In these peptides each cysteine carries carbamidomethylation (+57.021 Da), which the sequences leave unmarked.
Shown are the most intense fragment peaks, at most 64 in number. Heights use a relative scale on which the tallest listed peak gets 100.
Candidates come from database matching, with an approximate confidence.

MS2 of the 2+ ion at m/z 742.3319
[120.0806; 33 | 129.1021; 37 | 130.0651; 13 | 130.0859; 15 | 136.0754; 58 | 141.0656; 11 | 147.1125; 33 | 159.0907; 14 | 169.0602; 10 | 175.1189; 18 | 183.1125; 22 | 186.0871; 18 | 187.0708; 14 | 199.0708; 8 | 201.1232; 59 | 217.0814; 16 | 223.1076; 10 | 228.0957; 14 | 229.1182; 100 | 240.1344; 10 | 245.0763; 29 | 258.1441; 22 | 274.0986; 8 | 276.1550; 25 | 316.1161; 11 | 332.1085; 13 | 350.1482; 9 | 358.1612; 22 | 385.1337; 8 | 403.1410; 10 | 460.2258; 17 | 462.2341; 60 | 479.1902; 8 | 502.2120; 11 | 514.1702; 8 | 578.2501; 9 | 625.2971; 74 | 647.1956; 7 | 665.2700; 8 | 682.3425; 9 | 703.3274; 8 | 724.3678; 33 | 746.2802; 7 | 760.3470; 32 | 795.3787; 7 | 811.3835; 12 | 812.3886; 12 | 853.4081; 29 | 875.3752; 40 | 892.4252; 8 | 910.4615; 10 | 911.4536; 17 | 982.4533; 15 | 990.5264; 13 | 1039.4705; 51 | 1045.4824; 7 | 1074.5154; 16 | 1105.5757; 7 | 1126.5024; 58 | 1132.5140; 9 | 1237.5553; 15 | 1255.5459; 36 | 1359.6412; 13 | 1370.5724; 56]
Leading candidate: IDESGEEVYWEK
How sure: high
Mods: none
Error: -1.5 ppm
Cleavages seen: 11 of 11
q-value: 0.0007
Ions assigned:
[120.0806; 33 ? | 129.1021; 37 y1-H2O | 130.0651; 13 ? | 130.0859; 15 y1-NH3 | 136.0754; 58 imm. Y | 141.0656; 11 ? | 147.1125; 33 y1 | 159.0907; 14 imm. W | 169.0602; 10 GE-H2O internal | 175.1189; 18 ? | 183.1125; 22 ? | 186.0871; 18 ? | 187.0708; 14 GE internal | 199.0708; 8 ES-H2O internal | 201.1232; 59 a2 | 217.0814; 16 ES internal | 223.1076; 10 ? | 228.0957; 14 ? | 229.1182; 100 b2 | 240.1344; 10 ? | 245.0763; 29 DE internal | 258.1441; 22 y2-H2O | 274.0986; 8 ? | 276.1550; 25 y2 | 316.1161; 11 GEE internal | 332.1085; 13 DES internal | 350.1482; 9 YW internal | 358.1612; 22 b3 | 385.1337; 8 ? | 403.1410; 10 ? | 460.2258; 17 ? | 462.2341; 60 y3 | 479.1902; 8 YWE internal | 502.2120; 11 b5 | 514.1702; 8 ? | 578.2501; 9 ? | 625.2971; 74 y4 | 647.1956; 7 ? | 665.2700; 8 ? | 682.3425; 9 ? | 703.3274; 8 ? | 724.3678; 33 y5 | 746.2802; 7 ? | 760.3470; 32 ? | 795.3787; 7 ? | 811.3835; 12 ? | 812.3886; 12 ? | 853.4081; 29 y6 | 875.3752; 40 ? | 892.4252; 8 ? | 910.4615; 10 ? | 911.4536; 17 ? | 982.4533; 15 y7 | 990.5264; 13 ? | 1039.4705; 51 y8 | 1045.4824; 7 ? | 1074.5154; 16 ? | 1105.5757; 7 ? | 1126.5024; 58 y9 | 1132.5140; 9 ? | 1237.5553; 15 ? | 1255.5459; 36 y10 | 1359.6412; 13 ? | 1370.5724; 56 y11]

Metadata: Enzyme used for proteolysis: trypsin. How were the spectra acquired? On Q Exactive HF, using HCD.